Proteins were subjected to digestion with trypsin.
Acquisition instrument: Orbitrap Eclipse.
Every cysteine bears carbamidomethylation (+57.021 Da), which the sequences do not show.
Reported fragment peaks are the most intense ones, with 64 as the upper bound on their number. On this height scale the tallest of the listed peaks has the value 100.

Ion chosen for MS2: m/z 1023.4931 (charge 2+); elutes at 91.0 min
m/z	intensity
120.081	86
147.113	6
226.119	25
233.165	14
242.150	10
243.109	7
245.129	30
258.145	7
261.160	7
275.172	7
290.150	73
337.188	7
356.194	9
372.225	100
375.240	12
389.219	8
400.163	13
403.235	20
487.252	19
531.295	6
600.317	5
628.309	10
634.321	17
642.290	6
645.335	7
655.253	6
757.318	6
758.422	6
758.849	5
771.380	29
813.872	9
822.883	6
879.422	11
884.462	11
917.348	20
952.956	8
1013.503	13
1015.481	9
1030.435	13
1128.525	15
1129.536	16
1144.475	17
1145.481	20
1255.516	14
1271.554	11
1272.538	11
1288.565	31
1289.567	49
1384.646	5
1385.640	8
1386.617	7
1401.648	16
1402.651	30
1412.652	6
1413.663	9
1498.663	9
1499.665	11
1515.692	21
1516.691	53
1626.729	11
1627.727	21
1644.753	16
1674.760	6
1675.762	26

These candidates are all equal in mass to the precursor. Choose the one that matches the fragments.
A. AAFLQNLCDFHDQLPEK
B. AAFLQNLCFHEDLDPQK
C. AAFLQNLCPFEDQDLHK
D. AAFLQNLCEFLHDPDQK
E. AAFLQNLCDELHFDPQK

E, AAFLQNLCDELHFDPQK.

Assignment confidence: almost certain, 99%
Assigned peaks:
mz,ion
120.08,Imm-F
147.11,y1
226.12,internal-PQ
233.17,internal-FL-CO
242.15,internal-LQ
243.11,internal-QN
258.15,y2-NH3
261.16,internal-FL
275.17,y2
290.15,b3
356.19,internal-LQN
372.23,y3
375.24,a4
389.22,internal-FLQ
400.16,internal-HFD
403.24,b4
487.25,y4
531.30,b5
628.31,b6-NH3
634.32,y5
645.34,b6
758.42,b7
771.38,y6
813.87,y13-NH3 2+
884.46,y7
1013.50,y8
1128.53,y9
1129.54,y9 isotope
1288.57,y10
1289.57,y10 isotope
1401.65,y11
1498.66,y12-NH3
1499.67,y12-NH3 isotope
1515.69,y12
1626.73,y13-NH3
1627.73,y13-NH3 isotope
1674.76,b14